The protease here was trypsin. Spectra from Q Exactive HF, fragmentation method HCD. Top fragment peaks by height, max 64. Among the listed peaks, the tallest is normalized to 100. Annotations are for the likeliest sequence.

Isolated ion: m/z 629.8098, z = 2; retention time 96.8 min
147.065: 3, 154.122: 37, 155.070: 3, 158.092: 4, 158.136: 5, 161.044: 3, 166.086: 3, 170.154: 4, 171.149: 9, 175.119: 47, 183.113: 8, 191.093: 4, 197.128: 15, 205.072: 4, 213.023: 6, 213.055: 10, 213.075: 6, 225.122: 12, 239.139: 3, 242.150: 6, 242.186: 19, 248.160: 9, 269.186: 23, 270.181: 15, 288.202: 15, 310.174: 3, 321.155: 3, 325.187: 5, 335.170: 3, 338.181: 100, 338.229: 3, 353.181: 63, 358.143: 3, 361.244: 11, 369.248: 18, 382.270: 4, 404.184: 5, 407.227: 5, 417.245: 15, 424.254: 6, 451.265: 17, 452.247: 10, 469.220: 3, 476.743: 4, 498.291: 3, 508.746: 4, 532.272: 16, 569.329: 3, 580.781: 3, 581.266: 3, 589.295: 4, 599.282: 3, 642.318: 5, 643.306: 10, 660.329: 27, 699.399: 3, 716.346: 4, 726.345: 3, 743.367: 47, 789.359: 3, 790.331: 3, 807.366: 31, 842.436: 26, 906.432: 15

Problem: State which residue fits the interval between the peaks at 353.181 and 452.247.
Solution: They sit 99.066 apart, and that matches valine (V) (residue mass 99.068).

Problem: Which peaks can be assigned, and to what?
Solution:
  175.119 y1
  288.202 y2
  417.245 y3
  532.272 y4
  660.329 y5
  807.366 y6
  404.184 y6++
  906.432 y7
  225.122 b2
  353.181 b3
  452.247 b4
  599.282 b5
  158.092 y1-NH3
  642.318 y5-H2O
  643.306 y5-NH3
  743.367 y6-CH4SO
  789.359 y6-H2O
  790.331 y6-NH3
  842.436 y7-CH4SO
  508.746 y8-H2O++
  335.170 b3-H2O
  197.128 a2
  325.187 a3
  424.254 a4
  242.150 int. LQ

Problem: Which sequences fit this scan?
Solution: (-17.03)-QLQVM(+15.99)QDELR
Posterior probability: 0.99
Alternative assignments: none

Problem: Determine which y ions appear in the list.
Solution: y1, y2, y3, y4, y5, y6 and y7.

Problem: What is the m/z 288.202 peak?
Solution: m/z 288.202: y2, the last 2 residues (LR), charge 1+.

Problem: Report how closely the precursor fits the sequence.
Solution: Taking 629.8084 as the calculated m/z, the error equals +2.2 ppm.

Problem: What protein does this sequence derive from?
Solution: Uncharacterized protein (CHLRE_10g461350v5, A0A2K3DBW7), residues 204 to 213.